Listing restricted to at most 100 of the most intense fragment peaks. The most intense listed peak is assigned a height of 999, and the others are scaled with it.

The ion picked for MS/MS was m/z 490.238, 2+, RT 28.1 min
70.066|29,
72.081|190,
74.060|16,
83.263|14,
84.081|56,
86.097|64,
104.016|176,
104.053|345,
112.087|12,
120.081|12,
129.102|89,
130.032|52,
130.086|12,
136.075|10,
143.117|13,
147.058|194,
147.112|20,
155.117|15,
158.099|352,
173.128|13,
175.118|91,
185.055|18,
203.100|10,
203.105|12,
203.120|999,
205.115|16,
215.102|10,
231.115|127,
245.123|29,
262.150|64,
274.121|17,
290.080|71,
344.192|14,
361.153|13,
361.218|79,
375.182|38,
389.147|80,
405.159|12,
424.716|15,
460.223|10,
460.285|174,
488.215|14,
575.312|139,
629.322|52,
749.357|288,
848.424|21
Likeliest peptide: MVC(pam)DVVSR
Confidence in the match: fairly confident
Mods: propionamide on C3; Backbone bonds with an ion: 7 of 7; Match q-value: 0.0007; Source protein: Guanine nucleotide-binding protein G(o) subunit alpha (GNAO1, P09471); Position in protein: 106-113; Observed mass: 978.461 Da
Fragment annotation: 175.118 -> y1; 262.150 -> y2; 361.218 -> y3; 460.285 -> y4; 575.312 -> y5; 749.357 -> y6; 375.182 -> y6^2; 848.424 -> y7; 424.716 -> y7^2; 231.115 -> b2; 405.159 -> b3; 245.123 -> y2-NH3; 344.192 -> y3-NH3; 203.120 -> a2; 215.102 -> DV internal; 274.121 -> VC(pam) internal; 290.080 -> C(pam)D internal; 389.147 -> VC(pam)D internal; 488.215 -> VC(pam)DV internal; 72.081 -> immonium V; 104.053 -> immonium M; 112.087 -> immonium R-NH3

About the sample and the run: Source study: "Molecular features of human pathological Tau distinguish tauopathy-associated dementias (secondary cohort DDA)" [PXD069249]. Biological source: Homo sapiens. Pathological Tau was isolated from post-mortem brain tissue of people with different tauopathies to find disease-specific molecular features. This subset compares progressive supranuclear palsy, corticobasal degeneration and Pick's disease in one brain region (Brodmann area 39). Sample details: material: brain tissue, Brodmann area 39; extract: sarkosyl-insoluble fraction; clinical group: progressive supranuclear palsy. The protein sample was treated with trypsin for digestion. How were the spectra acquired? On Q Exactive HF, using HCD.